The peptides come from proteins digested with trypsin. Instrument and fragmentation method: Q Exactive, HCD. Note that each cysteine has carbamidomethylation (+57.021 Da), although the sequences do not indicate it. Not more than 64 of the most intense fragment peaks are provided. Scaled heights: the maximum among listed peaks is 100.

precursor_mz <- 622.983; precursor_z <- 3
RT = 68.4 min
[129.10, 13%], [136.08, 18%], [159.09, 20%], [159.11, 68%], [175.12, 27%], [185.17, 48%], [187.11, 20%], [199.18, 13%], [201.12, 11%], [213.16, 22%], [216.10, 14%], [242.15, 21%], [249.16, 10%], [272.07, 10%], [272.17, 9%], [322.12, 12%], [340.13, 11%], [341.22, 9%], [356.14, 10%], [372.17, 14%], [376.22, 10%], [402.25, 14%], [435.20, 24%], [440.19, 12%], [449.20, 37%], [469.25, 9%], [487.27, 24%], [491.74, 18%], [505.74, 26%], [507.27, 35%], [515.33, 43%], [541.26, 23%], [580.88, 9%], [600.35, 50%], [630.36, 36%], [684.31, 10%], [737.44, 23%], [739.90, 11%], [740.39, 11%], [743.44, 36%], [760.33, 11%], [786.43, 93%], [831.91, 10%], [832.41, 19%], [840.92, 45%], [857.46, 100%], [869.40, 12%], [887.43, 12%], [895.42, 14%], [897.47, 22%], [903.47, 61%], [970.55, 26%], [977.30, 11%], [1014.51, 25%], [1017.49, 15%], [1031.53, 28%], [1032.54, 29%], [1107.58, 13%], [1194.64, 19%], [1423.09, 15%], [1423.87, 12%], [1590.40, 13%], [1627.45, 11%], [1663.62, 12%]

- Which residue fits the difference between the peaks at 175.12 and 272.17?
  Delta = 97.05; match: proline (P) (residue mass 97.05).

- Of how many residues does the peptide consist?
  Residues: 16.

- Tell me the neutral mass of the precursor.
  It comes to 1865.927 Da, via (m/z − 1.00728) × 3.

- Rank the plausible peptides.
  SVDSHFSHLAWINTPR (prob. 0.99)

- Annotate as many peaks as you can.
  857.46 y7
786.43 y6
159.11 a2
600.35 y5
840.92 y14++
449.20 b8++
175.12 y1
970.55 y8
505.74 b9++
487.27 y4
541.26 b10++
187.11 b2
159.09 Imm-W
1194.64 y10
832.41 y14-NH3++
216.10 int. NT
372.17 int. SHF
322.12 int. DSH-H2O
440.19 b8-H2O++
740.39 y12++ isotope
760.33 b7
340.13 int. DSH
739.90 y12++
831.91 y14-H2O++
469.25 y4-H2O
272.17 y2

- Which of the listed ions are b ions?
  b2, b7, b8, b9 and b10.